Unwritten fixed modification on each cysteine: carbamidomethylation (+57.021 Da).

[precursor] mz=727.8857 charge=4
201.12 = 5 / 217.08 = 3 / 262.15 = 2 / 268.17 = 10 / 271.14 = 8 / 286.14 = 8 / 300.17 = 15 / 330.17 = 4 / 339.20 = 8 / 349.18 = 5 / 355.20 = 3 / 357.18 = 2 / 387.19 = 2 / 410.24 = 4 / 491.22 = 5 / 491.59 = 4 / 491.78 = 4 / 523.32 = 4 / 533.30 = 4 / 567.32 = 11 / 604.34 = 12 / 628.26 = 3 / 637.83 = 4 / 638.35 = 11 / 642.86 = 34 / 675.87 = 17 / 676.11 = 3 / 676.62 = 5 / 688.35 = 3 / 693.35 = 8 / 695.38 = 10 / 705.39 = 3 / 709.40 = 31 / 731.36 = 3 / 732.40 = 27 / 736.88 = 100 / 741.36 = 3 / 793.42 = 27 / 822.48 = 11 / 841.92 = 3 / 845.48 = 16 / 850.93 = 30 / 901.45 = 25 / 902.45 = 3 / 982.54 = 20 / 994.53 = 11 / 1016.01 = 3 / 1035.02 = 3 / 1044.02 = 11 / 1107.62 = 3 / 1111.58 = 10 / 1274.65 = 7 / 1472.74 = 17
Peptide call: GK[GG]PAVAALGDLTDLPTYEHIQAALSSR
Conf.: confident
PTMs: a diglycine remnant of ubiquitin on K2 | Formula: C127H206N36O42 | Theoretical neutral mass: 2907.5090 Da | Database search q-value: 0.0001 | Protein match: Mitochondrial-processing peptidase subunit alpha (Pmpca, Q9DC61) | Residues: 486-512 | Organism: Mus musculus | Observed mass: 2907.514 Da | Stretches of unproven order: G1-K2, P3-V5, G9-D10, A23-L24, S26-R27
What each peak is: {"internal LS": 201.12, "internal TD": 217.08, "y2": 262.15, "internal PAV": 268.17, "internal QAA": 271.14, "internal LGD": 286.14, "b2": 300.17, "internal DLT": 330.17, "internal PAVA": 339.20, "y3": 349.18, "b7^2": 355.20, "internal ALGD": 357.18, "internal GDLT": 387.19, "internal PAVAA": 410.24, "internal PTYE": 491.22, "y13^3": 491.59, "y9^2": 491.78, "internal PAVAAL": 523.32, "y5": 533.30, "b5": 567.32, "y6": 604.34, "y11^2": 637.83, "b6": 638.35, "y12^2": 688.35, "b7": 709.40, "y7": 732.40, "y13^2": 736.88, "internal PTYEHI": 741.36, "y14^2": 793.42, "b8": 822.48, "y15-H2O^2": 841.92, "y8": 845.48, "y15^2": 850.93, "y16^2": 901.45, "y9": 982.54, "b10": 994.53, "y19-H2O^2": 1035.02, "y19^2": 1044.02, "b11": 1107.62, "y10": 1111.58, "y11": 1274.65, "y13": 1472.74}

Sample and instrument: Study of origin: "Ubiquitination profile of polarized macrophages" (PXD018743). Species: Mus musculus. Sample conditions: material: macrophages; treatment: lipopolysaccharide; extract: K-ε-GG ubiquitin remnant peptide enrichment. Proteins were cut into peptides with trypsin. MS2 spectra: HCD, acquired on Q Exactive.